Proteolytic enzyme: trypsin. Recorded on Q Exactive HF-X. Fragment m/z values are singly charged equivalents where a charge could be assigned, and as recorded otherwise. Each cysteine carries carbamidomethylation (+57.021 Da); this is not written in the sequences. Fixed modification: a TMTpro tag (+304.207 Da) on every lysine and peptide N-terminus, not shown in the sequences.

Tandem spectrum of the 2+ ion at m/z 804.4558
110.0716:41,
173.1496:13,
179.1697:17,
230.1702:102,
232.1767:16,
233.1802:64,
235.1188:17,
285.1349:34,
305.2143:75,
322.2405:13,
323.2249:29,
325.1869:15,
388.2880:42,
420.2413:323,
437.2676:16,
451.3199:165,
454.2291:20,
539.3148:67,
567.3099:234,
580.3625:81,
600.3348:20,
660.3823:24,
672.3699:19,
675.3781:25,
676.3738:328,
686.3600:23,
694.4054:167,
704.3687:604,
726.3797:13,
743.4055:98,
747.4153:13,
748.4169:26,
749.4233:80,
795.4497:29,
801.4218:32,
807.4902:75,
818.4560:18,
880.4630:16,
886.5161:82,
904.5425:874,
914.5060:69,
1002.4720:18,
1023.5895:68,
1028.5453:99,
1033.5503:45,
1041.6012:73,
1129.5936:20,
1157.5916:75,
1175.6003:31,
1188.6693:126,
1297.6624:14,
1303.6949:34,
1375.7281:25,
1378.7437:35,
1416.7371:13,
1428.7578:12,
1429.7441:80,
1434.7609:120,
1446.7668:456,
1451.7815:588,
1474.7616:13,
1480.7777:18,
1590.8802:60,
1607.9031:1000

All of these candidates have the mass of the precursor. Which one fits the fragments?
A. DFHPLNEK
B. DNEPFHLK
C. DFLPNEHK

A fits best. Number of matched b and y ions: 14 for A, 4 for B and 6 for C.

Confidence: high, 99%
Ion assignments:
  110.0716 H immonium
  235.1188 HP internal
  285.1349 FH internal
  305.2143 cleaved tag
  325.1869 PLN internal
  420.2413 b1
  451.3199 y1
  454.2291 PLNE internal
  539.3148 a2
  567.3099 b2
  580.3625 y2
  676.3738 a3
  686.3600 b3-H2O
  694.4054 y3
  704.3687 b3
  795.4497 prec-H2O^2
  801.4218 b4
  807.4902 y4
  886.5161 a5
  904.5425 y5
  914.5060 b5
  1023.5895 y6-H2O
  1028.5453 b6
  1041.6012 y6
  1129.5936 a7
  1157.5916 b7
  1188.6693 y7
  1607.9031 prec